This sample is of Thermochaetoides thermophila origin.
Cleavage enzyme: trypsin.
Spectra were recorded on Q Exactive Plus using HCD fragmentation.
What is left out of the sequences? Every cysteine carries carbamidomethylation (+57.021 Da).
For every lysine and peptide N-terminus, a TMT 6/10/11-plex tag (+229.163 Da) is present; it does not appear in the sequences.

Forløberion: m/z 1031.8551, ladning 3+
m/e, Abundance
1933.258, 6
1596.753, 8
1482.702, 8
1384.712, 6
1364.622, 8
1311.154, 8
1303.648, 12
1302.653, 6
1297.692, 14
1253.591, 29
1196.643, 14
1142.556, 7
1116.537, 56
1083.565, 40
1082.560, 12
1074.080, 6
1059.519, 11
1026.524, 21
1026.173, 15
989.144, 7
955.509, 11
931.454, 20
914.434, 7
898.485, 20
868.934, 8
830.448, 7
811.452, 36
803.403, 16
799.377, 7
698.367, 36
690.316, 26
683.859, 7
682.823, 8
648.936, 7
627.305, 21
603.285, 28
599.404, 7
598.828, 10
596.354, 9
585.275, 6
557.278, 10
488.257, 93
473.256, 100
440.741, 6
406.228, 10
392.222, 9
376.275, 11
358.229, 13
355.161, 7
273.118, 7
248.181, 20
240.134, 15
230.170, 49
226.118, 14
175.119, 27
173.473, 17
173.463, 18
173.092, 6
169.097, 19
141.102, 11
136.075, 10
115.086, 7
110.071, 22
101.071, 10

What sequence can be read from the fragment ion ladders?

Precursor m/z 1031.8551, charge 3+, neutral mass 3092.543 Da.

In the y series, reading runs from the C-terminus and begins at water plus a proton (19.018):
y1 175.119: +156.101 = R
y? 488.257: +313.138 = a gap, left open
y? 603.285: +115.028 = maybe D
y? 690.316: +87.031 = S
y? 803.403: +113.087 = L/I
y? 931.454: +128.051 = Q
y? 1059.519: +128.065 = Q
y? 1116.537: +57.018 = G
y? 1253.591: +137.054 = H
y? 1482.702: +229.111 = a gap, perhaps Q + T
y? 1596.753: +114.051 = N
Taking the last y ion from MH+ leaves 1496.80 = a gap, left open

b series, read from the N-terminus, beginning at a proton (1.007):
b1 358.229: +357.222 = Q with the terminal +229.16
b2 473.256: +115.027 = D
b4 698.367: +225.111 = a gap, perhaps P + Q
b5 811.452: +113.085 = L/I
b6 898.485: +87.033 = S
b7 955.509: +57.024 = G
b8 1083.565: +128.056 = Q
b9 1196.643: +113.078 = L/I
b10 1297.692: +101.049 = T
b11 1384.712: +87.020 = S

Joining the ladders at b 1384.712 and y 1596.753: 113.09 = L/I

So far the sequence reads QD[gap 225.111]LSGQLTSLN[gap 229.111]HGQQLS[gap 115.028][gap 313.138]R, with masses in place of the unread parts. Any L could be I.

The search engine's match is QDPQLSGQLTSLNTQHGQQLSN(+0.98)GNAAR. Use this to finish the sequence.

PQ weighs 225.111, for the gap of 225.111.
TQ weighs 229.106, for the gap of 229.111.
N(+0.98) weighs 115.027, for the gap of 115.028.
GNAA weighs 313.139, for the gap of 313.138.
Whole peptide: calculated 3092.544 Da, measured 3092.543.

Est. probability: 99%
Assigned peaks:
175.12: y_1
488.26: y_5
603.29: y_6
690.32: y_7
803.40: y_8
931.45: y_9
1059.52: y_10
1116.54: y_11
1253.59: y_12
627.31: y_12++
1482.70: y_14
1596.75: y_15
1311.15: y_25++
358.23: b_1
473.26: b_2
698.37: b_4
811.45: b_5
898.49: b_6
955.51: b_7
1083.57: b_8
1196.64: b_9
1297.69: b_10
1384.71: b_11
1303.65: b_22++
914.43: y_9-NH3
1364.62: y_13-NH3
682.82: y_13-NH3++
1302.65: y_25-NH3++
1026.17: p-NH3+++
226.12: int(PQ)
273.12: int(SGQ)
101.07: imm. Q
110.07: imm. H
230.17: tag ion